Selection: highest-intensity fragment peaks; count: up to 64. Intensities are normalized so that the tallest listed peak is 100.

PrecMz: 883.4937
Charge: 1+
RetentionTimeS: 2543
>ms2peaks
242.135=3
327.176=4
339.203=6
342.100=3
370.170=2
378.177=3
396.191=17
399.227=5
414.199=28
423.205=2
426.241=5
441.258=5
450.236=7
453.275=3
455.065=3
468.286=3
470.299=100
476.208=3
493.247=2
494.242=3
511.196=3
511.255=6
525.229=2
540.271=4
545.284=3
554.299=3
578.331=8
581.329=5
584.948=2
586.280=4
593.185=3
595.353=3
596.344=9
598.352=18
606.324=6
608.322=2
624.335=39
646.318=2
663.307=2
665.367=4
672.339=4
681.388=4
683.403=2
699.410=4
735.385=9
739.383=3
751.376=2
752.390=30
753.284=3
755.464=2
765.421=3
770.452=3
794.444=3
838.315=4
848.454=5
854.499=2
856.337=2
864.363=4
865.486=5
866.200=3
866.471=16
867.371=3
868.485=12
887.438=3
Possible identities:
- SPTQPIQL [99%]
Mods: none
Precursor error: +6.0 ppm
Intensity explained: 67%
Bonds covered: 6 of 7
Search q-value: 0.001
Measured neutral mass: 882.486 Da
Matched peaks:
* 470.299 = y4
* 598.352 = y5
* 699.410 = y6
* 414.199 = b4
* 511.255 = b5
* 624.335 = b6
* 752.390 = b7
* 453.275 = y4-NH3
* 581.329 = y5-NH3
* 681.388 = y6-H2O
* 396.191 = b4-H2O
* 493.247 = b5-H2O
* 494.242 = b5-NH3
* 606.324 = b6-H2O
* 735.385 = b7-NH3
* 596.344 = a6
* 865.486 = p-H2O
* 866.471 = p-NH3
* 339.203 = int QPI
* 665.367 = int PTQPIQ

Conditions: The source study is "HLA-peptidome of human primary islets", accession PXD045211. The sample was obtained from Homo sapiens. Keep in mind that nobody digested this sample with a protease before measuring it. The mass spectrometer was timsTOF SCP.